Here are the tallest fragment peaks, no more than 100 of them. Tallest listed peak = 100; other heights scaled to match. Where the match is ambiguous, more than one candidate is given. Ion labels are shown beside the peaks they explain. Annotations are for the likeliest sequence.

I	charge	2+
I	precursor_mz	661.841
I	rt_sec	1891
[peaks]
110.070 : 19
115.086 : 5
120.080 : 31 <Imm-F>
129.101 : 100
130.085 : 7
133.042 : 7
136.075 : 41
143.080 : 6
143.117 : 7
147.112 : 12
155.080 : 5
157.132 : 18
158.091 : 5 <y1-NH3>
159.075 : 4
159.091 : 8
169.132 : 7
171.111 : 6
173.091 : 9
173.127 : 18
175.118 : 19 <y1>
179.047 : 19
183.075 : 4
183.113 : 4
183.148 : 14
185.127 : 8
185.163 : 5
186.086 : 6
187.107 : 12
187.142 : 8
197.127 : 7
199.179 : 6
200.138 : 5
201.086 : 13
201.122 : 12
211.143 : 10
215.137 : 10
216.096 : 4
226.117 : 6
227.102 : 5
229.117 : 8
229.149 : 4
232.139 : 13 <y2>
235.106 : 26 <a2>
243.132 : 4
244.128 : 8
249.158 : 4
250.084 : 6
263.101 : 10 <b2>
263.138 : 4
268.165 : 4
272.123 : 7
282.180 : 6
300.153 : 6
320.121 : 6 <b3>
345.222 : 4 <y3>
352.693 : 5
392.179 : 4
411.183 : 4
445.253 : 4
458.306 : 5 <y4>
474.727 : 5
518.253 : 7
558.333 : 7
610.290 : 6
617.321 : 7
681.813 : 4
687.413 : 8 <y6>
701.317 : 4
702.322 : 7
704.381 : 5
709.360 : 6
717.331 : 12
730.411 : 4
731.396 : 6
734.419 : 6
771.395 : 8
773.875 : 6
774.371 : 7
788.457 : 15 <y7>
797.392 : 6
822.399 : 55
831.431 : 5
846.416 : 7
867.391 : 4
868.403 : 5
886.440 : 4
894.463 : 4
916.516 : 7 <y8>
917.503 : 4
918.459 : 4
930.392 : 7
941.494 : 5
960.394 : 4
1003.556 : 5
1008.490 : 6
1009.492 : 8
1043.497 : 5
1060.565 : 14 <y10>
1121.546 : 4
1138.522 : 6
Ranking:
1. DFGSQTTQLIGR [98%]
Modified residues: none; Molecular formula: C56H91N17O20; Theoretical neutral mass: 1321.6626 Da; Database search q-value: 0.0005; Precursor neutral mass: 1321.667 Da

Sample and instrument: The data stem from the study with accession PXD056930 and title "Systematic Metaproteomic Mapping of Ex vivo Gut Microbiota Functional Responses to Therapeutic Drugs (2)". The sample: organism: human gut metagenome; material: feces (ex vivo cultured gut microbiota). Peptides were generated by digestion with trypsin. Mass spectrometer: Orbitrap Exploris 480. Fragmentation method: HCD.